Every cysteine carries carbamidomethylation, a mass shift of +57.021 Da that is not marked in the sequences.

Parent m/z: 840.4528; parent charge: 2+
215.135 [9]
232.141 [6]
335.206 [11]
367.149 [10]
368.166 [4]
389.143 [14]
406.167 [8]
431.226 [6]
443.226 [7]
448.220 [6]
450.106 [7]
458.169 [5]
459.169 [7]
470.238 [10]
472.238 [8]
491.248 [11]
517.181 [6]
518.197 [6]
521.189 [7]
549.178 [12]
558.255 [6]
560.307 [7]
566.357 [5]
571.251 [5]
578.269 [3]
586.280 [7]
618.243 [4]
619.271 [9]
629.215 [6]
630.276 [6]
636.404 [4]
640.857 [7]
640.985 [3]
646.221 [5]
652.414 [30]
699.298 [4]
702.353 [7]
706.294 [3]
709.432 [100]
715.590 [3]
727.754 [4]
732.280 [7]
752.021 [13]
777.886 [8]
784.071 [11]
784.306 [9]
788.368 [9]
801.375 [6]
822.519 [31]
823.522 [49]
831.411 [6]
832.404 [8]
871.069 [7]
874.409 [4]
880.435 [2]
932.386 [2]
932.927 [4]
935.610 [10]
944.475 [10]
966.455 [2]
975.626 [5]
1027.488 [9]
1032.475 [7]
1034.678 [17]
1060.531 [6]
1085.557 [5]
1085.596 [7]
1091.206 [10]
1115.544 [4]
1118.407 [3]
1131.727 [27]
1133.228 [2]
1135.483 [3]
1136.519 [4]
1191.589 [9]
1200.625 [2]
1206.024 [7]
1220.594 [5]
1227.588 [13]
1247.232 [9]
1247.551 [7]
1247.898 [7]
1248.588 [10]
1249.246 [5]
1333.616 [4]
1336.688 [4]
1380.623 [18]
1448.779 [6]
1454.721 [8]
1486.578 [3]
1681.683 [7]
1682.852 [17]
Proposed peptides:
* VECCPVLLGPPLLGR - confident
Modified residues: only the fixed ones
Molecular formula: C74H126N20O20S2
Calculated monoisotopic mass: 1678.8899 Da
Precursor error: +0.7 ppm
Share of listed intensity explained: 32%
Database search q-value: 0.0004
Protein match: Monocarboxylate transporter 1 (Slc16a1, P53986)
Residues: 390-404
Cleavage: one end was not made by the enzyme
Order not fixed by the main ion series: V1-C3, P10-L13, G14-R15
Peak identities: 232.141 y2, 389.143 b3, 521.189 a4, 549.178 b4, 566.357 y11^2, 646.221 b5, 652.414 y6, 709.432 y7, 822.519 y8, 935.610 y9, 1034.678 y10, 1131.727 y11, 1448.779 b13

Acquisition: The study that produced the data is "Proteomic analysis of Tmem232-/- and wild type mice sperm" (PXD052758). This one is from Mus musculus. Sample details: material: sperm from caudal epididymis; time: 8 weeks old; multiplexed genotypes: Tmem232 knockout and wild type. Proteins were proteolysed with trypsin. MS instrument: timsTOF Pro. Fragment peaks have been charge-reduced to 1+ wherever their charge could be determined.